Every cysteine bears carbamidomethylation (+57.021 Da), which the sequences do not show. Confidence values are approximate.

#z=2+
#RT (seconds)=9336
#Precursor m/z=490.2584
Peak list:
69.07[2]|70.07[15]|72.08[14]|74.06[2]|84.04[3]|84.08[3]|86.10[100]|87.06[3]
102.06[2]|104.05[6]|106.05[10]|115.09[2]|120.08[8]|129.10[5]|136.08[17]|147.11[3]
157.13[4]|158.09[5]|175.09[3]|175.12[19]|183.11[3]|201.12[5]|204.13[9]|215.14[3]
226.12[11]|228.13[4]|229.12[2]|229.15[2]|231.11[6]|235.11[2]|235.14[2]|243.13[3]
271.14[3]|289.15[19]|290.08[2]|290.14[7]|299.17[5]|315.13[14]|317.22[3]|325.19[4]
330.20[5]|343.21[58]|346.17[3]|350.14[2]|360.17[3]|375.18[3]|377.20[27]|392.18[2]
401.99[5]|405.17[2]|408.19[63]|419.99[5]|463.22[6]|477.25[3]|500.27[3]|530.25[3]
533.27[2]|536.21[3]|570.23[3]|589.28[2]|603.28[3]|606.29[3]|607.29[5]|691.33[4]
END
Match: IDYAINALS (very low) or LDYAINALS (very low)
Precursor neutral mass: 978.502 Da
Fragment assignments (best match):
106.05  y1 +S
229.12  b2 +ID
392.18  b3 +Y
463.22  b4 +A
500.27  y5-NH3
201.12  a2
299.17  AIN internal
350.14  DYA internal
86.10  immonium L/I
87.06  immonium N
136.08  immonium Y

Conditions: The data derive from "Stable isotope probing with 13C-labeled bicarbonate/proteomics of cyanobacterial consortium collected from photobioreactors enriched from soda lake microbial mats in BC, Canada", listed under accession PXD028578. Sample from Phormidium sp. OSCR. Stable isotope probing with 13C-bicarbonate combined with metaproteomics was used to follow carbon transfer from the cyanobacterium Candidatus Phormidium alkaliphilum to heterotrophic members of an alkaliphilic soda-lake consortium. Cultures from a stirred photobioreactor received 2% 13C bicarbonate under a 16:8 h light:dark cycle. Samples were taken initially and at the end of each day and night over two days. Experimental condition: material: cell pellet; treatment: 13C-bicarbonate (2% 13C); setting: stirred photobioreactor, 16:8 h light:dark. Protein cleavage by trypsin. Measured on Q Exactive (HCD).